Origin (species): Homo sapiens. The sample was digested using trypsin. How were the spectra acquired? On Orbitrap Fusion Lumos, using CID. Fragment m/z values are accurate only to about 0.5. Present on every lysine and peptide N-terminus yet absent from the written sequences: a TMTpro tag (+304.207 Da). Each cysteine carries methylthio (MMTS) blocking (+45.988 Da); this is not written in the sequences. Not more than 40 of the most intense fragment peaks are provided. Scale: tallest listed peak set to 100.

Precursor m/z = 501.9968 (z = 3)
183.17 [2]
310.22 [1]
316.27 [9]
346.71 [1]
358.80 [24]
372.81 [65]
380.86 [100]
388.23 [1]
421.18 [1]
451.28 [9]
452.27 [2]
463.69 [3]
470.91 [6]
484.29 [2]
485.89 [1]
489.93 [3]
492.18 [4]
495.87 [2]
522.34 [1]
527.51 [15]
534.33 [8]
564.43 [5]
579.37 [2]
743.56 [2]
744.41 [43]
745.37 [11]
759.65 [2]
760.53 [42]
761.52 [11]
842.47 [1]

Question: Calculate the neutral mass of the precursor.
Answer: 1502.969 Da, obtained as 3 × (m/z − 1.00728).

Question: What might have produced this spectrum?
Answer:
#1 TQPIPVLK: 0.99

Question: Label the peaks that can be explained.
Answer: 380.86 [y4^2], 372.81 [b4^2], 744.41 [b4], 760.53 [y4], 527.51 [b7^2], 745.37 [b4 13C], 761.52 [y4 13C], 451.28 [y1], 316.27 [b3^2], 534.33 [b2], 470.91 [b6^2], 564.43 [y2], 452.27 [y1 13C]